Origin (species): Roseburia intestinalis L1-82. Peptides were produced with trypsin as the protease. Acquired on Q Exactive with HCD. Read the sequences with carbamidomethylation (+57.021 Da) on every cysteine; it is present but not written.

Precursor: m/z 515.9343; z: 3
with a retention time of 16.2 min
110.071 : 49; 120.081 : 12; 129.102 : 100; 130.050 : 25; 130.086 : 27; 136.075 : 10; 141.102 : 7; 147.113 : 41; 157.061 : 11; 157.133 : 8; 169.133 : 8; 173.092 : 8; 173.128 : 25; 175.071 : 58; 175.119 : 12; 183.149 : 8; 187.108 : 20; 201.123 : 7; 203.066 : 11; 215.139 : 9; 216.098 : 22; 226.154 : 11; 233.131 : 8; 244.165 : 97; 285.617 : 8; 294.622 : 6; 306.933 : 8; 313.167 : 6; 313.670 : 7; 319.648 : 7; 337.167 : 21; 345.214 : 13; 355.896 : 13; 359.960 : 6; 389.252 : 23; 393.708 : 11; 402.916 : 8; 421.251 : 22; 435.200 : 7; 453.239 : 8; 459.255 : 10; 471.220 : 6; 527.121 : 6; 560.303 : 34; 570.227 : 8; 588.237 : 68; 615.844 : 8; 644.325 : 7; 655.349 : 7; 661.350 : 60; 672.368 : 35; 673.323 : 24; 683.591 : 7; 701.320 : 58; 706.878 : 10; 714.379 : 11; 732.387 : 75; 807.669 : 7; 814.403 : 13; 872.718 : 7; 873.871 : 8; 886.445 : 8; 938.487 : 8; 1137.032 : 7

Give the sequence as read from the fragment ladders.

Precursor at m/z 515.9343 and 3+, hence neutral mass 1544.781 Da.

For the y series, read from the C-terminus and start from water plus a proton (19.018):
y1 147.113: +128.095 = K
y2 244.165: +97.052 = P
y3 345.214: +101.049 = T
y4 459.255: +114.041 = N
y5 560.303: +101.048 = T
y6 661.350: +101.047 = T
y7 732.387: +71.037 = A
Delta mass, final y ion to intact peptide (MH+): 813.40 = an open gap

Start at 1.007 (a proton) and follow the b series from the N-terminus:
b2 203.066: +202.059 = a gap that may be A + M, or D + S (this step gives no order)
b(n) 588.237: +385.171 = an open gap
b(n) 701.320: +113.083 = L/I
b(n) 814.403: +113.083 = L/I

So far the sequence reads {202.059}{385.171}LLATTNTPK, with masses in place of the unread parts. L is written for L/I.

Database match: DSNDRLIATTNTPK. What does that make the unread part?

202.059 Da is DS, whose residues add up to 202.059.
385.171 Da is NDR, whose residues add up to 385.171.
Peptide mass: 1544.779 Da (calculated).

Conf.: 0.99
Peak labels:
| m/z | ion |
|---|---|
| 147.113 | y1 |
| 244.165 | y2 |
| 345.214 | y3 |
| 459.255 | y4 |
| 560.303 | y5 |
| 661.350 | y6 |
| 732.387 | y7 |
| 672.368 | y12^2 |
| 203.066 | b2 |
| 588.237 | b5 |
| 294.622 | b5^2 |
| 701.320 | b6 |
| 814.403 | b7 |
| 129.102 | y1-H2O |
| 130.086 | y1-NH3 |
| 226.154 | y2-H2O |
| 644.325 | y6-NH3 |
| 714.379 | y7-H2O |
| 706.878 | y13-H2O^2 |
| 570.227 | b5-H2O |
| 285.617 | b5-H2O^2 |
| 175.071 | a2 |
| 673.323 | a6 |
| 173.092 | internal AT |
| 216.098 | internal TN |